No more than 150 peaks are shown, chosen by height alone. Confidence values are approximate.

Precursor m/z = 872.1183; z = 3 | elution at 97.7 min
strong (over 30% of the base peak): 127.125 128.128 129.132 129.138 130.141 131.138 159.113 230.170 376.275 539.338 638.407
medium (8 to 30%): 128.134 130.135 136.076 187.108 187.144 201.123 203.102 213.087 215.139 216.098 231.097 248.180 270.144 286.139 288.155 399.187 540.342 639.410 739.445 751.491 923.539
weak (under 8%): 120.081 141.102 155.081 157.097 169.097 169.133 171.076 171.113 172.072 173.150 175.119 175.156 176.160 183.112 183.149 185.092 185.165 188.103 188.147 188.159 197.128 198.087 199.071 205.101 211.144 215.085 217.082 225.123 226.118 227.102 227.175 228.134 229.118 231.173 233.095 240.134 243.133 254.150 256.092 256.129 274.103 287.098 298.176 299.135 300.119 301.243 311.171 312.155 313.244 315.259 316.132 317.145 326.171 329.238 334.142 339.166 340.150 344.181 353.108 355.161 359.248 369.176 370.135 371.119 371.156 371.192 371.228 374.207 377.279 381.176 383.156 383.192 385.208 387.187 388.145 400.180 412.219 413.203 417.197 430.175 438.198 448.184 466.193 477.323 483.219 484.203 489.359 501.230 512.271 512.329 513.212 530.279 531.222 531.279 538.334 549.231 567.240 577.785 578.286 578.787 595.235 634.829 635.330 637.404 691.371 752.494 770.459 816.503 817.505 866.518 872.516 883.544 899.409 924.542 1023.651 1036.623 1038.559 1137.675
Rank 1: SVTELNGDTITNTMTLGDIVYK[+229.1629], probability 0.99
Mods: a TMT 6/10/11-plex tag on K22; Elemental formula: C110[13C]4H189N26[15N]O40S; Theoretical neutral mass: 2613.3410 Da; Mass error: -3.0 ppm; Bonds covered: 12 of 21; Taxon: Mus musculus
Fragment annotation: 127.125 tag reporter, 128.128 tag reporter, 128.134 tag reporter, 129.132 tag reporter, 129.138 tag reporter, 130.135 tag reporter, 130.141 tag reporter, 131.138 tag reporter, 136.076 Y immonium, 159.113 a2, 169.097 b2-18, 171.113 int(LG), 172.072 int(NG), 183.112 int(VT-18), 187.108 b2, 187.144 int(TI-28), 188.103 int(TN-28), 188.147 int(TI-28) M+1, 197.128 int(TI-18), 198.087 int(TN-18), 199.071 int(DT-18), 201.123 int(VT), 203.102 int(TE-28), 205.101 int(TM-28), 213.087 int(TE-18), 215.085 int(TM-18), 215.139 int(TI), 216.098 int(TN), 217.082 int(DT), 225.123 int(EL-18), 228.134 int(LN), 229.118 int(DI), 230.170 tag ion, 231.097 int(TE), 231.173 tag ion M+1, 233.095 int(TM), 243.133 int(EL), 256.092 int(GDT-18), 270.144 b3-18, 274.103 int(GDT), 286.139 int(LGD), 287.098 int(NGD), 288.155 b3, 299.135 int(TNT-18), 316.132 int(TMT-18), 317.145 int(TNT), 326.171 int(TEL-18), 334.142 int(TMT), 344.181 int(TEL), 359.248 y1-17, 376.275 y1, 377.279 y1 M+1, 385.208 int(GDIV), 387.187 int(GDTI), 388.145 int(NGDT), 399.187 b4-18, 400.180 int(LNGD), 417.197 b4, 448.184 int(TNTM), 512.271 b5-18, 530.279 b5, 531.279 b5 M+1, 539.338 y2, 540.342 y2 M+1, 638.407 y3, 639.410 y3 M+1, 751.491 y4, 752.494 y4 M+1, 866.518 y5, 899.409 b9-18, 923.539 y6, 924.542 y6 M+1, 1036.623 y7, 1137.675 y8

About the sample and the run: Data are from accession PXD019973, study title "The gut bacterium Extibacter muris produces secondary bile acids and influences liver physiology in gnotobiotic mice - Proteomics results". The biological source of the sample is Mus musculus. The sample: material: liver. Proteins were cut into peptides with trypsin. The peptides were measured on Q Exactive HF.